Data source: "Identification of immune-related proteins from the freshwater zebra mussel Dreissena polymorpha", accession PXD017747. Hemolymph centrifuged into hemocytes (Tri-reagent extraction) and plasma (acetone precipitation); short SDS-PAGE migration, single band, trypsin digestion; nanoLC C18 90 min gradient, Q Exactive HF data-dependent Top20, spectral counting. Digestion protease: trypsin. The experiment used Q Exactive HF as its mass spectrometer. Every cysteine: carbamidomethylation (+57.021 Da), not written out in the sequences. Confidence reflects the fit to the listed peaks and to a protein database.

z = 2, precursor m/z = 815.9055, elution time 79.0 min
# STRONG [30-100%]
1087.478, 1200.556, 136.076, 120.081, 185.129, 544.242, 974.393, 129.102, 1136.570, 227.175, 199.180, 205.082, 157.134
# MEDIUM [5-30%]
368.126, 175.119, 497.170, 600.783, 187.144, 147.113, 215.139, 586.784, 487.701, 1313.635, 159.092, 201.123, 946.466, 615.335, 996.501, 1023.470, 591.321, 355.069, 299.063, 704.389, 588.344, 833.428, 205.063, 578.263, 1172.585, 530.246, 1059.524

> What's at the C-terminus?
It is aspartate (D).

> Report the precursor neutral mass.
With 1.00728 as the proton mass, (m/z − 1.00728) × 2 = 1629.796 Da.

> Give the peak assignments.
m/z 205.08: y2
m/z 205.06: b2
m/z 368.13: b3
m/z 497.17: b4
m/z 974.39: b8
m/z 487.70: b8 2+
m/z 1087.48: b9
m/z 544.24: b9 2+
m/z 1200.56: b10
m/z 600.78: b10 2+
m/z 1313.64: b11
m/z 157.13: internal-LA-CO
m/z 185.13: internal-LA
m/z 199.18: internal-LL-CO
m/z 227.18: internal-LL
m/z 136.08: immonium Y

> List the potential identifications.
M(+15.99)GYEGKYELLILAD - 99%